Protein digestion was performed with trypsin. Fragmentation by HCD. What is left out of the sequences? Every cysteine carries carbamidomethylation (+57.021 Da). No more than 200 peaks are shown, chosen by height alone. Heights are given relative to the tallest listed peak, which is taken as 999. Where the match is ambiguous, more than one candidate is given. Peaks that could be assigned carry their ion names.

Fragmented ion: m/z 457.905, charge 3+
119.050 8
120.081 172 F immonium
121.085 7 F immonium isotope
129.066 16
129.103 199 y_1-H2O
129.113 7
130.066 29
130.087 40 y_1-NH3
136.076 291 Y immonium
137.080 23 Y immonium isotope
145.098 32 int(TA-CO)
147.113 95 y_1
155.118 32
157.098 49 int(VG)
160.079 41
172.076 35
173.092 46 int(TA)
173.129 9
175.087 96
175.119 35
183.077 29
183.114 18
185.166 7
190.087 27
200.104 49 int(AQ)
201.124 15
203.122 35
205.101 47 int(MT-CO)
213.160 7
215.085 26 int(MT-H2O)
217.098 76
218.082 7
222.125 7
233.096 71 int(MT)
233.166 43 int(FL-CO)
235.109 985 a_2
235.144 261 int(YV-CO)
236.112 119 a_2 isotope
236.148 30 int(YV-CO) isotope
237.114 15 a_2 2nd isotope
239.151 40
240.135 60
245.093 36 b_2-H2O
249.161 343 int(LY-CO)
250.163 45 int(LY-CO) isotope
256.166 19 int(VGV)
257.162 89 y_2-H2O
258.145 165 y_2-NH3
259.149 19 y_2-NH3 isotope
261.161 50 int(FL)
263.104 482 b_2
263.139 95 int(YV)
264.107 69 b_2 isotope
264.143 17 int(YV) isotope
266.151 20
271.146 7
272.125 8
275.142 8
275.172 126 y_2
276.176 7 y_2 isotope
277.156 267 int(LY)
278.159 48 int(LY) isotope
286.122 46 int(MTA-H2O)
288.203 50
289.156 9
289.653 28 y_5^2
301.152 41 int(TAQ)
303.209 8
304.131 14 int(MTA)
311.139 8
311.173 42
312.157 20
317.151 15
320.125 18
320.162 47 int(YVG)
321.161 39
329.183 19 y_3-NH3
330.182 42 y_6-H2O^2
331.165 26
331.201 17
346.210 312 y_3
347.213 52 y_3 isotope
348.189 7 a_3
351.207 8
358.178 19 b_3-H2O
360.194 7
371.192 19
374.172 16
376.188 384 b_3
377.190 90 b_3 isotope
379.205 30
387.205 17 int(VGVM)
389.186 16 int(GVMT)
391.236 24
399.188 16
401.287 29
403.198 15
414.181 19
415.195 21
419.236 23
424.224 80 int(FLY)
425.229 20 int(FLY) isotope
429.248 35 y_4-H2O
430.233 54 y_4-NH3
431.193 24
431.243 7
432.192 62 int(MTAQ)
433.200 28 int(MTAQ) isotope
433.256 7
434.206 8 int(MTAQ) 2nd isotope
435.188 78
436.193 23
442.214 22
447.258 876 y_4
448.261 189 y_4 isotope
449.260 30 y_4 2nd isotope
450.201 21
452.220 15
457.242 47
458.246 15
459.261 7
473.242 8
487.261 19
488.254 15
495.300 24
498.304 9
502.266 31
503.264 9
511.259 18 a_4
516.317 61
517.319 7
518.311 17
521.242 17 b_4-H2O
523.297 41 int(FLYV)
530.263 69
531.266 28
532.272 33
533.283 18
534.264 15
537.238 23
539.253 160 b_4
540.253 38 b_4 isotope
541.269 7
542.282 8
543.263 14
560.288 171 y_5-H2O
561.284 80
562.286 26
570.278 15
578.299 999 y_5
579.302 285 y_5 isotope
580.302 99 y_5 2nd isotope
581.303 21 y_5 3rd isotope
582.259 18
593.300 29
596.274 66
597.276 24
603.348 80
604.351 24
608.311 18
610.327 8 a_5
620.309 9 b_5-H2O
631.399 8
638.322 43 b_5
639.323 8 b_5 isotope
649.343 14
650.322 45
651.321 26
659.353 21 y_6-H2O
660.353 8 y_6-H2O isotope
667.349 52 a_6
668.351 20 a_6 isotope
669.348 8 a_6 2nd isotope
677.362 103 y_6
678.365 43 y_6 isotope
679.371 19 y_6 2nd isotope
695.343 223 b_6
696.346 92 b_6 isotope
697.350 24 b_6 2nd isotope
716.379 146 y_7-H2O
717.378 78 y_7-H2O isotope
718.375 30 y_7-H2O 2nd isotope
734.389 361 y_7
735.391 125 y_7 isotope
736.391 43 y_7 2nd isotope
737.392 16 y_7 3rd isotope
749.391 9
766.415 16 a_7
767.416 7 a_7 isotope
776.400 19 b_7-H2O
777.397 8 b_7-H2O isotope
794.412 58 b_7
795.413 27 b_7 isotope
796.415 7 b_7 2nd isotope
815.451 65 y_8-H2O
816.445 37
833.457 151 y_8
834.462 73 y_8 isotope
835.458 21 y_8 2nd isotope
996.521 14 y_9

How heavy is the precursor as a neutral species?
Multiplying (m/z − 1.00728) by 3 gives a neutral mass of 1370.693 Da.

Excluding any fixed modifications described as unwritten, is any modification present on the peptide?
No modifications to list.

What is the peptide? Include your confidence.
DFLYVGVMTAQK
P(correct): 99%

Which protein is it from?
Chondroitin sulfate synthase 3 (CHSY3, Q70JA7), residues 171 to 182.

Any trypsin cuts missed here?
No, none.